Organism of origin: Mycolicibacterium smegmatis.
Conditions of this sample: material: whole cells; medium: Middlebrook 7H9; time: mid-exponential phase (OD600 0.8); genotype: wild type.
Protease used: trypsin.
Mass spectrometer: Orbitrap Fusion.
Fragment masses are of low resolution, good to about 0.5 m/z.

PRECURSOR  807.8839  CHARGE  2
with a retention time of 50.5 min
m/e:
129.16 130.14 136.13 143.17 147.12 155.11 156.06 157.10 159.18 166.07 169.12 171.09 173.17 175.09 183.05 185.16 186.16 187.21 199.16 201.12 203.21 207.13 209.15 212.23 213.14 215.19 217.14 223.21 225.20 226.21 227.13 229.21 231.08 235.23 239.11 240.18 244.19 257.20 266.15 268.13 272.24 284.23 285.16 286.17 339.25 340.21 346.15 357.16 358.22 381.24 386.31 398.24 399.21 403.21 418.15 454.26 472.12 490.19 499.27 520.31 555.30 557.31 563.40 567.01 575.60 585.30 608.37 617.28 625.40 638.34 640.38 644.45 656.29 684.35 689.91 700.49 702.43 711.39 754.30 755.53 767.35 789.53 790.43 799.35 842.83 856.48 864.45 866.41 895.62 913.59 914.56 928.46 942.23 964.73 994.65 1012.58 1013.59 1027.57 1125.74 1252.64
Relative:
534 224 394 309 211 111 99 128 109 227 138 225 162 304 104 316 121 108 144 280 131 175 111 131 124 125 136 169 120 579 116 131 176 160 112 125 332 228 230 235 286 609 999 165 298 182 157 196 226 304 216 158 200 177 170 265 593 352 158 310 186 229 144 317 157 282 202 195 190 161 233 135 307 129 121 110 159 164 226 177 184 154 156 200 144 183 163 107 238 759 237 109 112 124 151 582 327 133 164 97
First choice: DDDGSIVGTVTGVDHK
Probability correct: 99%
Also possible: none found
Elemental formula: C66H107N19O28
Precursor error: -0.0 ppm
Bond coverage: 12 of 15
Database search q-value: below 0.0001
Residues the ladder does not order: T9-V10, G12-V13
Peak identities: [(147.12, "y1"), (284.23, "y2"), (399.21, "y3"), (555.30, "y5"), (656.29, "y6"), (856.48, "y8"), (913.59, "y9"), (1012.58, "y10"), (1125.74, "y11"), (563.40, "y11++"), (231.08, "b2"), (346.15, "b3"), (403.21, "b4"), (490.19, "b5"), (702.43, "b7"), (129.16, "y1-H2O"), (381.24, "y3-H2O"), (638.34, "y6-H2O"), (1252.64, "y13-NH3"), (472.12, "b5-H2O"), (585.30, "b6-H2O"), (684.35, "b7-H2O"), (914.56, "y9 isotope"), (1013.59, "y10 isotope")]